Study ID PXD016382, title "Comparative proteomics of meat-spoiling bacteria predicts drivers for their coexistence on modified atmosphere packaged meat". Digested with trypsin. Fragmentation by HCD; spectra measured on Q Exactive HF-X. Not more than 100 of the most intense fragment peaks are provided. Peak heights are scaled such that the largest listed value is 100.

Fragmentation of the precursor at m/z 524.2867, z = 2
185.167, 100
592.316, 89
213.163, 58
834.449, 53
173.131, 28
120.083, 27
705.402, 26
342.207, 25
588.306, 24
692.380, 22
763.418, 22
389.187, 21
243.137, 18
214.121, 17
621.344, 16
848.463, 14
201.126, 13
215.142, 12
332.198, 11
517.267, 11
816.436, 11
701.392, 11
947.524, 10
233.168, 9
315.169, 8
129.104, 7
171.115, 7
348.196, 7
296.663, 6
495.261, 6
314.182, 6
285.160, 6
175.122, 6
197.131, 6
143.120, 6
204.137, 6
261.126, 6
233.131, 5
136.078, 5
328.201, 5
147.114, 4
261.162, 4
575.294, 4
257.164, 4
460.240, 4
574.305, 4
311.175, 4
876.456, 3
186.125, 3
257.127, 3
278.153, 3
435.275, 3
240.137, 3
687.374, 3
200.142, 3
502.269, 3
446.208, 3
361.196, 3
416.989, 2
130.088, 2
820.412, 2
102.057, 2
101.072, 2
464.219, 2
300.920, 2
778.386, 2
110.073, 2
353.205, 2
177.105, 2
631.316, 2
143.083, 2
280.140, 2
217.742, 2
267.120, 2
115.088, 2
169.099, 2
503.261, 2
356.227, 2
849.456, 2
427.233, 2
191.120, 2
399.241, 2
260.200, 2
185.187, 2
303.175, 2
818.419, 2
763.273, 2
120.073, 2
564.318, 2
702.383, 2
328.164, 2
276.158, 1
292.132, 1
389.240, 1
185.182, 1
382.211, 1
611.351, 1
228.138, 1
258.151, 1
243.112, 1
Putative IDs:
1) GGVAAAGEFLR | 0.99
Explained intensity: 23% | Bonds covered: 7 of 10 | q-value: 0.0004 | Observed mass: 1046.559 Da | Specificity: one end was not made by the enzyme | Stretches of unproven order: G1-V3, F9-L10
Peak annotations: immonium E at 102.057; immonium F at 120.083; y1 at 175.122; a3 at 186.125; b3 at 214.121; internal GVA at 228.138; a4 at 257.164; b4 at 285.160; y5^2+ at 311.175; y7^2+ at 382.211; a6 at 399.241; b6 at 427.233; y3 at 435.275; y4 at 564.318; y5 at 621.344; y6 at 692.380; y7 at 763.418; y8-H2O at 816.436; y8 at 834.449